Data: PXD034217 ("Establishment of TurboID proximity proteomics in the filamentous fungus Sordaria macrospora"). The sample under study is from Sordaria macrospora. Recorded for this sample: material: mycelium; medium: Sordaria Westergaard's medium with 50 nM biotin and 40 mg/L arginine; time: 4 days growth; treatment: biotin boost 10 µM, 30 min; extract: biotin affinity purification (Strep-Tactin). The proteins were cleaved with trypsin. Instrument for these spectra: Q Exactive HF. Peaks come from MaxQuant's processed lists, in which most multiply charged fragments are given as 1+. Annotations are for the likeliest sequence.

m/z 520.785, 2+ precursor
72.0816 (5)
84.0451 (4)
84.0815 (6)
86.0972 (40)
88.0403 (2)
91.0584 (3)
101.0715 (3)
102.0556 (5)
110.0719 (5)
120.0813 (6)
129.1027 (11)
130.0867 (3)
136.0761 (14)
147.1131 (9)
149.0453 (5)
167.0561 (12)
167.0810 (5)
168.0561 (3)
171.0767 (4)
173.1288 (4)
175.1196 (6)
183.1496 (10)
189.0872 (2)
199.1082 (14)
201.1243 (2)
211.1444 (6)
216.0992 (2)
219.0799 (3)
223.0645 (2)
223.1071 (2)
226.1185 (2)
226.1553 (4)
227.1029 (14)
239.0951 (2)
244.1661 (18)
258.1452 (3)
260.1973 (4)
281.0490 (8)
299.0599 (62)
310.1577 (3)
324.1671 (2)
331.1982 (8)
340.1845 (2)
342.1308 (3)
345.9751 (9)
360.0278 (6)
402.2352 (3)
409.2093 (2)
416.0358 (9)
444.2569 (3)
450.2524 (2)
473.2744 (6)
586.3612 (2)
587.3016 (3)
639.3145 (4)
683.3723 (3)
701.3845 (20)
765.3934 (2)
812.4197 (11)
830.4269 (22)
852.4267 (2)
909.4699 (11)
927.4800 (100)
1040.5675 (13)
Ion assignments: 147.1131 y1 | 244.1661 y2 | 331.1982 y3 | 402.2352 y4 | 473.2744 y5 | 586.3612 y6 | 701.3845 y7 | 830.4269 y8 | 927.4800 y9 | 211.1444 b2 | 340.1845 b3 | 129.1027 y1-H2O | 130.0867 y1-NH3 | 226.1553 y2-H2O | 683.3723 y7-H2O | 812.4197 y8-H2O | 909.4699 y9-H2O | 183.1496 a2 | 1040.5675 parent | 199.1082 PE-CO internal | 227.1029 PE internal | 342.1308 PES(+27.99) internal | 84.0451 imm. E-H2O | 84.0815 imm. K-NH3 | 86.0972 imm. L/I | 102.0556 imm. E
Potential peptides:
- LPES(+27.99)LAASPK 0.90
PTMs: formylation on S4
Monoisotopic mass: 1039.5550 Da
Bond coverage: 9 of 9
Protein match: Biotin carboxylase (SMACR_09567, A0A8S8ZG96)